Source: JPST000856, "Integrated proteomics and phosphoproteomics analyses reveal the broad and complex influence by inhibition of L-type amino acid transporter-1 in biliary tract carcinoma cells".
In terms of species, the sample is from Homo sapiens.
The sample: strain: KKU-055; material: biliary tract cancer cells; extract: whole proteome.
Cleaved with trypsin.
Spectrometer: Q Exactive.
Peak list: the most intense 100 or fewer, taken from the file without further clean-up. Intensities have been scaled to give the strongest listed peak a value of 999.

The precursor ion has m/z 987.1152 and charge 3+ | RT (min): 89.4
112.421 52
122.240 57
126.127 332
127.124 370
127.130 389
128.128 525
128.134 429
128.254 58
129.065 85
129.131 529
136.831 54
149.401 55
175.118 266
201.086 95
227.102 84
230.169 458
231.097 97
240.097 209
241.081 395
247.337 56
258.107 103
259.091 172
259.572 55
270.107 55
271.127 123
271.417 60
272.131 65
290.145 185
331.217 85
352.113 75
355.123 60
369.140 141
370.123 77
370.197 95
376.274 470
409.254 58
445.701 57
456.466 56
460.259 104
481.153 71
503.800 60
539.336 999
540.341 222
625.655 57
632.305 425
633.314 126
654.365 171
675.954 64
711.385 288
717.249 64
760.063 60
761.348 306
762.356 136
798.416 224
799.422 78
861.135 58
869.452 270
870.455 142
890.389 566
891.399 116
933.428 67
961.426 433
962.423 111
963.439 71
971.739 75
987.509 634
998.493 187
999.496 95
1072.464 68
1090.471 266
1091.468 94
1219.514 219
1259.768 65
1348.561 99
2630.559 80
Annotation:
m/z 376.274: y1
m/z 539.336: y2
m/z 654.365: y3
m/z 711.385: y4
m/z 798.416: y5
m/z 869.452: y6
m/z 998.493: y7
m/z 331.217: b1
m/z 460.259: b2
m/z 632.305: b4
m/z 761.348: b5
m/z 890.389: b6
m/z 961.426: b7
m/z 1090.471: b8
m/z 1219.514: b9
m/z 1348.561: b10
m/z 1072.464: b8-H2O
m/z 933.428: a7
m/z 201.086: int EA
m/z 231.097: int EE-CO
m/z 240.097: int EQ-H2O
m/z 241.081: int EE-H2O
m/z 258.107: int EQ
m/z 259.091: int EE
m/z 230.169: whole tag
m/z 126.127: reporter ion
m/z 127.124: reporter ion
m/z 127.130: reporter ion
m/z 128.128: reporter ion
m/z 128.134: reporter ion
m/z 129.131: reporter ion
m/z 540.341: y2 M+1
m/z 633.314: b4 M+1
m/z 762.356: b5 M+1
m/z 799.422: y5 M+1
m/z 870.455: y6 M+1
m/z 891.399: b6 M+1
m/z 962.423: b7 M+1
m/z 999.496: y7 M+1
m/z 1091.468: b8 M+1
Interpretation: (tmt)-TEGDEEAEEEQEENLEASGDYK(tmt)
Est. probability: 99%
PTMs: a TMT 6/10/11-plex tag on the N-terminus and a TMT 6/10/11-plex tag on K22
Precursor mass error: +3.2 ppm
Explained intensity: 76%
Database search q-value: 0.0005
Protein: X-ray repair cross-complementing protein 6 (XRCC6, P12956)
Position in protein: 10-31
Species: Homo sapiens
Precursor neutral mass: 2958.324 Da